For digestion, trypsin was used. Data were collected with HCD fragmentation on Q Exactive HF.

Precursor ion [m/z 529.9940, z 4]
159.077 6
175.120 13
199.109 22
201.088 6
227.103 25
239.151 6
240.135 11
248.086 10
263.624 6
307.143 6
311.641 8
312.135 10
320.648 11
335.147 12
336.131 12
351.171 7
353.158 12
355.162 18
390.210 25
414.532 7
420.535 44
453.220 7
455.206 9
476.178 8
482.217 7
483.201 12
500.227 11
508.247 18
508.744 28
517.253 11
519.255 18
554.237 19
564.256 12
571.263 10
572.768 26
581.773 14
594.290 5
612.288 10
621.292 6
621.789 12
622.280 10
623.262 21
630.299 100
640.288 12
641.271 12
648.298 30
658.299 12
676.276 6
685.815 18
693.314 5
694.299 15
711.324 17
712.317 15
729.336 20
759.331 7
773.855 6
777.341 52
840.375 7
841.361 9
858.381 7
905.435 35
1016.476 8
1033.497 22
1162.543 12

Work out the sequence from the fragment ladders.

The neutral mass of the precursor (m/z 529.9940, 4+) is 2115.947 Da.

y series, C-terminal residue first, counted from water plus a proton (19.018):
y1 175.120: +156.102 = R
y3 390.210: +215.090 = a gap, perhaps N + T, or Q + S
y4 519.255: +129.045 = E
y5 648.298: +129.043 = E
y6 777.341: +129.043 = E
y7 905.435: +128.094 = K
y8 1033.497: +128.062 = Q
y9 1162.543: +129.046 = E
Intact peptide (MH+) less the final y ion: 954.41 = a gap, left open

From a start of one proton (1.007), the b ions read from the N-terminal end:
b ion 353.158: +352.151 = a gap, left open
b ion 500.227: +147.069 = F
b ion 571.263: +71.036 = A
b ion 658.299: +87.036 = S
b ion 729.336: +71.037 = A
b ion 858.381: +129.045 = E

Between the cleavages of b 858.381 and y 1162.543, by the precursor mass: 97.04 = P

Result: [gap 352.151]FASAEPEQKEEE[gap 215.090]R, incomplete where a mass is shown.

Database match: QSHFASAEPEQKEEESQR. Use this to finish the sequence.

QSH weighs 352.150, for the gap of 352.151.
SQ weighs 215.091, for the gap of 215.090.
The whole peptide comes to 2115.946 Da, against 2115.947 measured.

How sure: 0.99
Peaks accounted for: 175.120 [y1]; 390.210 [y3]; 519.255 [y4]; 648.298 [y5]; 777.341 [y6]; 905.435 [y7]; 453.220 [y7^2]; 1033.497 [y8]; 517.253 [y8^2]; 1162.543 [y9]; 581.773 [y9^2]; 630.299 [y10^2]; 420.535 [y10^3]; 773.855 [y13^2]; 353.158 [b3]; 500.227 [b4]; 571.263 [b5]; 658.299 [b6]; 729.336 [b7]; 858.381 [b8]; 759.331 [y6-H2O]; 1016.476 [y8-NH3]; 508.247 [y8-H2O^2]; 572.768 [y9-H2O^2]; 621.292 [y10-H2O^2]; 621.789 [y10-NH3^2]; 685.815 [y11-H2O^2]; 335.147 [b3-H2O]; 336.131 [b3-NH3]; 482.217 [b4-H2O]; 483.201 [b4-NH3]; 554.237 [b5-NH3]; 640.288 [b6-H2O]; 641.271 [b6-NH3]; 320.648 [b6-H2O^2]; 711.324 [b7-H2O]; 840.375 [b8-H2O]; 159.077 [internal AS]; 199.109 [internal EP-CO]; 201.088 [internal AE]; 227.103 [internal EP]; 355.162 [internal PEQ]